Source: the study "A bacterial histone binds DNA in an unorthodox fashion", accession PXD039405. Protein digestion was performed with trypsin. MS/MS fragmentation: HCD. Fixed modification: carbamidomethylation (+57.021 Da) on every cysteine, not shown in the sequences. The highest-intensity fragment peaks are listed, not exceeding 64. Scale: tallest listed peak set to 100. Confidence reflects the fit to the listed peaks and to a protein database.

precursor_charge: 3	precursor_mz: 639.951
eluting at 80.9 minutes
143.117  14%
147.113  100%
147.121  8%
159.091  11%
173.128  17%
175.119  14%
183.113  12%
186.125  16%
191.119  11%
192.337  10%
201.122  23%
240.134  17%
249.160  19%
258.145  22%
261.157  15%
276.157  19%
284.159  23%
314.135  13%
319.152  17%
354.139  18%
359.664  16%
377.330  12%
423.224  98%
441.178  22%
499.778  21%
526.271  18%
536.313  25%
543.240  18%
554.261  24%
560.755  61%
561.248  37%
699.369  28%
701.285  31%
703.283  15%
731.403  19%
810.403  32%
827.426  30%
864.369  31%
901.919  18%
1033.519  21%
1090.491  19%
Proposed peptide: TDHSIM[+15.9949]QDM[+15.9949]QYIFEK [0.99]
Modified residues: oxidation on M6 and oxidation on M9; Formula: C82H124N20O29S2; Calculated monoisotopic mass: 1916.8285 Da; Explained intensity: 52%; Bond coverage: 10 of 14; Protein: Biosynthetic arginine decarboxylase (speA, A0A1Z3NCA5); Residues: 368-382; Protein's organism: Bdellovibrio bacteriovorus; Order taken from the database: T1-H3, Q7-M9
Identified fragments:
147.113 y1
423.224 y3
810.403 y6-NH3
701.285 b6
827.426 y6
699.369 y5
536.313 y4
554.261 b5
201.122 SI internal
441.178 b4
258.145 y2-H2O
276.157 y2
354.139 b3
173.128 SI-CO internal
261.157 IF internal
183.113 SI-H2O internal